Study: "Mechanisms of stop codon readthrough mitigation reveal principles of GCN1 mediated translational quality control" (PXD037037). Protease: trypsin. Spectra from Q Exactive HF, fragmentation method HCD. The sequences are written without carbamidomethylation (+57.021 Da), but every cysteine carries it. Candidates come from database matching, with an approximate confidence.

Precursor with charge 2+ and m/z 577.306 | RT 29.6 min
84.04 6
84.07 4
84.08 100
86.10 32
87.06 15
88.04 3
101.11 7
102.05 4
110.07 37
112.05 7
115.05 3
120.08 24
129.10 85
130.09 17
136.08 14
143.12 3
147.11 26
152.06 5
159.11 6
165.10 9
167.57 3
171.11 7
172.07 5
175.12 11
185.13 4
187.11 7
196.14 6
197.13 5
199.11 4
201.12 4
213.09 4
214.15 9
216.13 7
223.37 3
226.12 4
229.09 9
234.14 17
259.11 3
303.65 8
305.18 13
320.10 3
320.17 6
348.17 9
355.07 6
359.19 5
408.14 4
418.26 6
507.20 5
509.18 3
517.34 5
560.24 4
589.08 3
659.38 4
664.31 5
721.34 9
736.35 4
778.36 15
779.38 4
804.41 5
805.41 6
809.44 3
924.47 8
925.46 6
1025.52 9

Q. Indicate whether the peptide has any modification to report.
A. No, nothing to report.

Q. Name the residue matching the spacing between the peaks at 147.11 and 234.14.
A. A difference of 87.03 is observed; it matches serine (S), residue mass 87.03.

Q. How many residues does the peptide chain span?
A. Peptide length = 10 residues.

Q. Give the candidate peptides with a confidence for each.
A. KTDYEVLASK, 99%

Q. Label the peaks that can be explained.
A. y1 (147.11) | y2 (234.14) | y3 (305.18) | y4 (418.26) | y5 (517.34) | y7 (809.44) | y8 (924.47) | y9 (1025.52) | b6 (736.35) | y1-18 (129.10) | y1-17 (130.09) | y2-18 (216.13) | a1 (101.11) | int(DYE) (408.14) | int(DYEV) (507.20) | int(TDYE) (509.18) | immonium E-18 (84.04) | immonium K-17 (84.08) | immonium L/I (86.10) | immonium D (88.04) | immonium E (102.05) | immonium Y (136.08)

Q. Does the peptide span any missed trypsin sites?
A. 1, namely after K1.

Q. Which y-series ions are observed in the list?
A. y1, y2, y3, y4, y5, y7, y8 and y9.

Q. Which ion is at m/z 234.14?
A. m/z 234.14, ion y2, the last 2 residues (SK), charge 1+.